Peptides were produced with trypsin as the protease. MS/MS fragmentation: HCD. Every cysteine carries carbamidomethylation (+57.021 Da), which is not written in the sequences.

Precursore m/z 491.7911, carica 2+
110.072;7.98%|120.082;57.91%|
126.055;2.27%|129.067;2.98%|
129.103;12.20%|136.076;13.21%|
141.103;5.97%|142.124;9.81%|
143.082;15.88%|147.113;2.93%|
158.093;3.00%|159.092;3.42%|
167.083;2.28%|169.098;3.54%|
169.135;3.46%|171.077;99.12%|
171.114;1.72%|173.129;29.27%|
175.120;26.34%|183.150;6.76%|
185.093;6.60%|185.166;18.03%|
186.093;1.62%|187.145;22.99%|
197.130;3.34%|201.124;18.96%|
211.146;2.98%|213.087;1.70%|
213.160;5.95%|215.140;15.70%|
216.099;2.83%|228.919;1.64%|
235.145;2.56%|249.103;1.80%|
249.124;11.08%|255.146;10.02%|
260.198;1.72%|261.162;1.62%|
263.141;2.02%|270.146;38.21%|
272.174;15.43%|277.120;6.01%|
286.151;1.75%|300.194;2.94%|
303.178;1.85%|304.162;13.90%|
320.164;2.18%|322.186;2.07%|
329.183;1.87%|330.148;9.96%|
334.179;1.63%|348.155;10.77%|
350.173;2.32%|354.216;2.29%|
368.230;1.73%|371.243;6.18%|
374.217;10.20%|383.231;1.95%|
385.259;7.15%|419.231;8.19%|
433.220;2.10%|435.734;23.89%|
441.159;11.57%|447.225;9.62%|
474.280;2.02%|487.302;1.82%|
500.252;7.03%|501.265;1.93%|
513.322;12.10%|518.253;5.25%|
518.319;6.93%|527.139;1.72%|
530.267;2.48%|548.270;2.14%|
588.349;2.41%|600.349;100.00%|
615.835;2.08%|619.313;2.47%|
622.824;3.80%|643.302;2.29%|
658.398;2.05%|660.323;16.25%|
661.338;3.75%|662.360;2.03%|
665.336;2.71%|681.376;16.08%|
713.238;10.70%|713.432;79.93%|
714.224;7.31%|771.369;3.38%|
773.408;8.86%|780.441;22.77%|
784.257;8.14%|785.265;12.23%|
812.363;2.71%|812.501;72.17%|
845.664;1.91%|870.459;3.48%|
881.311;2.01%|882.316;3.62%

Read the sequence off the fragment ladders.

Precursor (2+) at m/z 491.7911: neutral mass 981.568 Da.

The y-ion series, read from the C-terminus, with a start of 19.018 (water plus a proton):
y1 175.120: +156.102 = R
y2 272.174: +97.054 = P
y3 385.259: +113.085 = L/I
y4 513.322: +128.063 = Q
y5 600.349: +87.027 = S
y6 713.432: +113.083 = L/I
y7 812.501: +99.069 = V
Final y -> MH+: 170.07 = Q with the terminal +42.01

The b series is read from the N-terminus and starts from a proton (1.007):
b1 171.077: +170.070 = Q with the terminal +42.01
b2 270.146: +99.069 = V
b3 383.231: +113.085 = L/I

The match is (+42.01)-QVISQLPR (calculated mass 981.561 Da). Caveat: nothing in these steps tells L from I.

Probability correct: 0.99
Explained peaks: 143.082 is a1+, 158.093 is y1-NH3+, 171.077 is b1+, 173.129 is internal IS-CO, 175.120 is y1+, 183.150 is internal LP-CO, 185.166 is internal VI-CO, 201.124 is internal IS, 211.146 is internal LP, 213.160 is internal VI, 216.099 is internal SQ, 255.146 is y2-NH3+, 270.146 is b2+, 272.174 is y2+, 300.194 is internal VIS, 329.183 is internal ISQ, 368.230 is y3-NH3+, 383.231 is b3+, 385.259 is y3+, 513.322 is y4+, 600.349 is y5+, 713.432 is y6+, 812.501 is y7+